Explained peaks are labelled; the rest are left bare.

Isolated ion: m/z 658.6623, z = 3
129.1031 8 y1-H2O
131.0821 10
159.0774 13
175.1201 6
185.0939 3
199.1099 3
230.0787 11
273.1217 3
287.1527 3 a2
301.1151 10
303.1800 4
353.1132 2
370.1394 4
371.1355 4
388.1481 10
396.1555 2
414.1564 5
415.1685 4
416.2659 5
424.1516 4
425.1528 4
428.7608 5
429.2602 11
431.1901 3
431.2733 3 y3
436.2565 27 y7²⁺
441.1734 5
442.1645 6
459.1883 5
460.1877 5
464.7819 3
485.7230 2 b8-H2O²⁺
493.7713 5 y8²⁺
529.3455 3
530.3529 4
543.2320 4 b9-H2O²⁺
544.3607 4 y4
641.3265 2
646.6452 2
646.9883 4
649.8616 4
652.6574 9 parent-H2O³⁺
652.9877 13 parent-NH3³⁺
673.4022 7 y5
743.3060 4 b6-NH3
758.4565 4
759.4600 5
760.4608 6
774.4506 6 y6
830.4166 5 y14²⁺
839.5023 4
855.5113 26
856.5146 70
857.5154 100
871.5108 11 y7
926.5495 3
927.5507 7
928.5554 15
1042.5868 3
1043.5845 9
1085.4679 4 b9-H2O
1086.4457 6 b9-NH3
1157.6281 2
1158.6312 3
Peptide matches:
* QWDKSDIDDPTEIRQK - highly likely
Formula: C84H132N24O31
Calculated monoisotopic mass: 1972.9490 Da
Precursor error: +8.1 ppm
Matched intensity: 22%
Measured neutral mass: 1972.965 Da
Likely co-fragmented peptide: SANDAPTGAILQR [z=2] - b2 159.0774, y1 175.1201, b3 273.1217, y2 303.1800, b4 388.1481, y3 416.2659, b5 459.1883, y4 529.3455, y7 758.4565, y8 855.5113, y9 926.5495

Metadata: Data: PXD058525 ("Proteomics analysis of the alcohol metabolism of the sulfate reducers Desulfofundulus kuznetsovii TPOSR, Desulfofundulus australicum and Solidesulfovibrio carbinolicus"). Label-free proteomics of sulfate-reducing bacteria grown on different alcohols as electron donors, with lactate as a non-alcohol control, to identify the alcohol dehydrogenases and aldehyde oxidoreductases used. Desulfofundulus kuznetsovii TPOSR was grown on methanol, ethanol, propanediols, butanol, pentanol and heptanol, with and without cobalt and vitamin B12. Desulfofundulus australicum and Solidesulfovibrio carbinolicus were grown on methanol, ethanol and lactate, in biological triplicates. Protease used: trypsin. Acquisition details: instrument Orbitrap Exploris 480, fragmentation HCD.